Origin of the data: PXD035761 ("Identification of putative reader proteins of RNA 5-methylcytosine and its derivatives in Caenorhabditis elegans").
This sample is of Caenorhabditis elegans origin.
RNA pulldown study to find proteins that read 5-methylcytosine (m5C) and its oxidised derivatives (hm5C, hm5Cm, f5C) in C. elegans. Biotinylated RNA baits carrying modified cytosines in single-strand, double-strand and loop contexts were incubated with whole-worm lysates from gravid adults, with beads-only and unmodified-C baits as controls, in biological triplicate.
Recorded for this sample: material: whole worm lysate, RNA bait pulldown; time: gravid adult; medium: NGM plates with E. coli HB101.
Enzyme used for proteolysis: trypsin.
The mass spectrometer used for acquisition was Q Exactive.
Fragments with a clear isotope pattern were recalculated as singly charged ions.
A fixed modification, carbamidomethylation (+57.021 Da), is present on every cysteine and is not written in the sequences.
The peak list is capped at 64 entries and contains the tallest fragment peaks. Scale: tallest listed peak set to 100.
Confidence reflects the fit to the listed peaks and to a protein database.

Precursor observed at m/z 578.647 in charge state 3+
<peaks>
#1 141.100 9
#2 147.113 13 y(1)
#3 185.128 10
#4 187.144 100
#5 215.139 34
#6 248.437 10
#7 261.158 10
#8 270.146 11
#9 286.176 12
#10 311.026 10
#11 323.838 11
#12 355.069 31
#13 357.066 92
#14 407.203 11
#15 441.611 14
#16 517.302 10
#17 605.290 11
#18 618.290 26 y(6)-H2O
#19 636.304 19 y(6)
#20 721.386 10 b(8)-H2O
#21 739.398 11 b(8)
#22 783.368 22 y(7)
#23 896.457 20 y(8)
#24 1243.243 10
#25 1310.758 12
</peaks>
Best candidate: VGILANNGVLFAESAMK
Confidence: high, 90%
Runners-up: none in contention
PTMs: none; Cleavages seen: 5 of 16; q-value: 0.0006; Taxon: Caenorhabditis elegans